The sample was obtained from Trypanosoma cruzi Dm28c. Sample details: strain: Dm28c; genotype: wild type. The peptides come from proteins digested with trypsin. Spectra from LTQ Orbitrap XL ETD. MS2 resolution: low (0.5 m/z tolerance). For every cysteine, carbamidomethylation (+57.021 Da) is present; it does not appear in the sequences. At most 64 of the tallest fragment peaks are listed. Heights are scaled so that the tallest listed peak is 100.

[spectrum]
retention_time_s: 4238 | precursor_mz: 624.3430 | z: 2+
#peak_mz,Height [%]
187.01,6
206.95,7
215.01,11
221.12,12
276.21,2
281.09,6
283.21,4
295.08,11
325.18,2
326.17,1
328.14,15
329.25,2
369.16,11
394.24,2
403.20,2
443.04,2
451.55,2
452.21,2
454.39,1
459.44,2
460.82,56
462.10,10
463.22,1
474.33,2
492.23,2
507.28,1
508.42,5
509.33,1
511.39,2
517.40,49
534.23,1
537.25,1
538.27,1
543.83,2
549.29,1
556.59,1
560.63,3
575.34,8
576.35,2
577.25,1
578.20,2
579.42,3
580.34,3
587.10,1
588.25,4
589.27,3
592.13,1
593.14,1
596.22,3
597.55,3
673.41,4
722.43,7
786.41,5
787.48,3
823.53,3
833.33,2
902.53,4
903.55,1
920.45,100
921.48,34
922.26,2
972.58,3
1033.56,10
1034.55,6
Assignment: DVLPTFLWTR
Conf.: 99%
Modifications: none
Chemical formula: C60H90N14O15
Theoretical neutral mass: 1246.6710 Da
Precursor error: +0.4 ppm
Intensity explained: 73%
Protein match: Uncharacterized protein (C4B63_40g127, A0A2V2V6Q8)
Assignments: 187.01 (a2); 215.01 (b2); 328.14 (b3); 460.82 (y7(2+)); 462.10 (y3); 463.22 (y3 isotope); 517.40 (y8(2+)); 575.34 (y4); 576.35 (y4 isotope); 673.41 (b6); 722.43 (y5); 786.41 (b7); 787.48 (b7 isotope); 823.53 (y6); 902.53 (y7-18); 903.55 (y7-18 isotope); 920.45 (y7); 921.48 (y7 isotope); 972.58 (b8); 1033.56 (y8); 1034.55 (y8 isotope)